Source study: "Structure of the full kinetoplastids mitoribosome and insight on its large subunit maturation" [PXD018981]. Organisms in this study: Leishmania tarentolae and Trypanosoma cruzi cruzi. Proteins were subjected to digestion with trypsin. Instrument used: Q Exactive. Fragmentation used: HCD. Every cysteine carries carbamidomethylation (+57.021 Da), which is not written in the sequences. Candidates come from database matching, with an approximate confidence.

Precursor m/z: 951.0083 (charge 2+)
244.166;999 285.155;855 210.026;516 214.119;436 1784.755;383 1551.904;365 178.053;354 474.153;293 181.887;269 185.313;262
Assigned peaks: {"244.166": "y2", "214.119": "b2", "285.155": "b3"}
Ranking:
* VNALEWEVVKEATTSPK (about even)